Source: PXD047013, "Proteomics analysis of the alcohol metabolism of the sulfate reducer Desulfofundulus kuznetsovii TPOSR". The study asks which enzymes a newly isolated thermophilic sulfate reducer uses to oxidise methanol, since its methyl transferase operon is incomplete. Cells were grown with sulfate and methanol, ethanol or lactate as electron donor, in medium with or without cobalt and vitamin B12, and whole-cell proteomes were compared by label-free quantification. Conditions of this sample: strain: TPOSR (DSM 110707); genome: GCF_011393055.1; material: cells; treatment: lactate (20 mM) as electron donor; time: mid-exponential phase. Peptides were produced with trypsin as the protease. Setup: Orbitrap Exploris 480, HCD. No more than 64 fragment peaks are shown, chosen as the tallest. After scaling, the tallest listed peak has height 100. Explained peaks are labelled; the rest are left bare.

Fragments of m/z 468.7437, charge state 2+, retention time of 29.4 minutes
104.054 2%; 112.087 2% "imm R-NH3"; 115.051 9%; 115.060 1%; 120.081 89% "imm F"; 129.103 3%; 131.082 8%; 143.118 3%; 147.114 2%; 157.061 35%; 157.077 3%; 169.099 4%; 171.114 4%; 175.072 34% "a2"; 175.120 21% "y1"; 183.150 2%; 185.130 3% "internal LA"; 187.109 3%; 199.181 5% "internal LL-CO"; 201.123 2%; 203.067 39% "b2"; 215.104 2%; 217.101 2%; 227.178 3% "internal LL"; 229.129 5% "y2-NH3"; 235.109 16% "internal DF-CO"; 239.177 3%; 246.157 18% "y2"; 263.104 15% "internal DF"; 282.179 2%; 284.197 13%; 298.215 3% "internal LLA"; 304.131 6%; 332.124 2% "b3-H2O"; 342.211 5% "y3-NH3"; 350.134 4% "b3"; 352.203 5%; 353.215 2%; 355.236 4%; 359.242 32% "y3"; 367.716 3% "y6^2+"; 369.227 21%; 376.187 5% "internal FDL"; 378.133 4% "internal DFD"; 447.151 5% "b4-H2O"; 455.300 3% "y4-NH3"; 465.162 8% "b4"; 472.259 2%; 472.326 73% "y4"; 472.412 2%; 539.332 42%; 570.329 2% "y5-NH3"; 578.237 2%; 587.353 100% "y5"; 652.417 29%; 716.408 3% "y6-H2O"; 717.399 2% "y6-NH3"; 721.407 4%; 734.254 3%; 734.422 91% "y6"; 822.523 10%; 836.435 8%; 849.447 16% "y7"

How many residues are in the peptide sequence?
It has 8 residues.

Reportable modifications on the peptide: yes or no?
Nope.

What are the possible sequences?
SDFDLLAR 0.99
Likely also present: IGIIAVPPR/2 at m/z 468.31, with b2 171.114, b3 284.197, y3 369.227, y5 539.332, y6 652.417, y8 822.523